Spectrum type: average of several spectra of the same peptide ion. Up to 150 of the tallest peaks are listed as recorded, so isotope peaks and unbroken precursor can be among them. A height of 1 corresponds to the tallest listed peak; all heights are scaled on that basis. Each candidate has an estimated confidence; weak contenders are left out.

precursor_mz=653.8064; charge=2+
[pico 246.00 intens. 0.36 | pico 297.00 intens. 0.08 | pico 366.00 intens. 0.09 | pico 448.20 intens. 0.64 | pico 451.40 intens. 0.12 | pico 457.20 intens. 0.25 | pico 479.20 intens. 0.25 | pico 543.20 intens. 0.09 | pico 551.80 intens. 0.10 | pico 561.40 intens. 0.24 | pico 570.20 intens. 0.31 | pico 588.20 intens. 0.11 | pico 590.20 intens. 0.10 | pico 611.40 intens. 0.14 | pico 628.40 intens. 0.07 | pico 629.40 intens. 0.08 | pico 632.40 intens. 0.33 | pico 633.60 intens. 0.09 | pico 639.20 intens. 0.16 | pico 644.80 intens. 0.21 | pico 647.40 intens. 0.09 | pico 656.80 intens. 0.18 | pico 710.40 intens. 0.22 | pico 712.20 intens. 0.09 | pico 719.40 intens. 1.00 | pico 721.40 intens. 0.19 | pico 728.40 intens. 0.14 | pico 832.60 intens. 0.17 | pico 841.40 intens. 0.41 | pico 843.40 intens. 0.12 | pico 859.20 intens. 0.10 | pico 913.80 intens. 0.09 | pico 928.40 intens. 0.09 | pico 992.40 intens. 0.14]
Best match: EGQC(+57.02)ISAISDAR
How sure: firm
Other contenders: none
Modifications: carbamidomethylation on C4; Chemical formula: C51H87N17O21S; Calculated mass: 1305.5983 Da; Bond coverage: 7 of 11
Assignments: y2+ (246.00) | b3-H2O+ (297.00) | y4+ (448.20) | b4-H2O+ (457.20) | y5-H2O+ (543.20) | y5+ (561.40) | b5-H2O+ (570.20) | b5+ (588.20) | y6+ (632.40) | y6+ isotope (633.60) | precursor-H2O++ (644.80) | y7+ (719.40) | b7-H2O+ (728.40) | y8+ (832.60) | b8-H2O+ (841.40) | b8+ (859.20) | b9-H2O+ (928.40) | y9+ (992.40)

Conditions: Sampled organism(s): Danio rerio. Acquired with CID fragmentation. MS2 resolution: low (0.5 m/z tolerance).